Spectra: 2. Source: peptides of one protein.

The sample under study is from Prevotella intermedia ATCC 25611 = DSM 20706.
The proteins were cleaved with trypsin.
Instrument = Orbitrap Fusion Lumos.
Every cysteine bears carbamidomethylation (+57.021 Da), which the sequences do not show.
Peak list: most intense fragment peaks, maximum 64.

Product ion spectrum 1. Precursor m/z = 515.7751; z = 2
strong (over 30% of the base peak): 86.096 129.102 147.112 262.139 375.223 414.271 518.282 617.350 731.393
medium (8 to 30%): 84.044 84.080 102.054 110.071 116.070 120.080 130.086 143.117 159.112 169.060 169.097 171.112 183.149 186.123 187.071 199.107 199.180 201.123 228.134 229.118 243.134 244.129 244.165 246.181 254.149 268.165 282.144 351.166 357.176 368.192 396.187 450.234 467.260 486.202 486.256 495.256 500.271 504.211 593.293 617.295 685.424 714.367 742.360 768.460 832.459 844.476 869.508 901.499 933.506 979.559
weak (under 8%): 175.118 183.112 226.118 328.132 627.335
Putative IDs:
1. EGLNVE(me)LDK (confidence 0.90)
Fragment annotation: {"imm L/I": 86.10, "y4": 518.28, "y1": 147.11, "y1-H2O": 129.10, "y2": 262.14, "y6": 731.39, "y3": 375.22, "y5": 617.35, "b5-H2O": 495.26, "internal GL": 171.11, "y1-NH3": 130.09, "b4-H2O": 396.19, "b2": 187.07, "imm K-NH3": 84.08, "y6-NH3": 714.37, "y4-H2O": 500.27, "a1": 102.05, "b3-H2O": 282.14, "internal LN": 228.13, "internal LD-CO": 201.12, "internal NVE(me)": 357.18, "b2-H2O": 169.06, "y7": 844.48, "imm E-H2O": 84.04, "y8": 901.50, "internal GL-CO": 143.12, "y2-H2O": 244.13, "internal VE(me)": 243.13, "internal LD": 229.12}

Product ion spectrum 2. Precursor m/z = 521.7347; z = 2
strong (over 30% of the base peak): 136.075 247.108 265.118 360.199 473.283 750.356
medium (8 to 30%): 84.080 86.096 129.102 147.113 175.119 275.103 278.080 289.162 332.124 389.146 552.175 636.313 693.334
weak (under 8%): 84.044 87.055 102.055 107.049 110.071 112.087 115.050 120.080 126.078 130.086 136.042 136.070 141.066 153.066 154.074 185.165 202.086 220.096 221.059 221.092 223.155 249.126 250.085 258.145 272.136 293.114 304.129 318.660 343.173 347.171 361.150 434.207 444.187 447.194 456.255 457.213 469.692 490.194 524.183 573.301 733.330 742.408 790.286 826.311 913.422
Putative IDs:
1. EYGGM(diox)LANR (confidence 0.90)
Fragment annotation: {"y7": 750.36, "a2": 265.12, "y3": 360.20, "y4": 473.28, "imm Y": 136.08, "b2-H2O": 275.10, "internal GGM(diox)": 278.08, "y6": 693.33, "b4-H2O": 389.15, "y2": 289.16, "y1": 175.12, "b5-H2O": 552.18, "b3-H2O": 332.12, "y5": 636.31, "imm L/I": 86.10, "a1": 102.06, "y4-NH3": 456.26, "internal GM(diox)": 221.06, "y3-NH3": 343.17, "y2-NH3": 272.14, "y8 2+": 457.21, "b2": 293.11, "y7-NH3": 733.33, "imm E-H2O": 84.04, "internal GG": 115.05, "y8": 913.42, "imm R-NH3": 112.09, "y6 2+": 347.17, "y5 2+": 318.66, "internal YG": 221.09, "imm N": 87.06}

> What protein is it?
succinate dehydrogenase (sdhA, A0A0S3UKA6).

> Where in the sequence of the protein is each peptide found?
EYGGMLANR (139-147), EGLNVELDK (568-576).

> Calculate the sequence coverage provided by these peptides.
The peptides include 18 of the 660 residues of the protein (3%).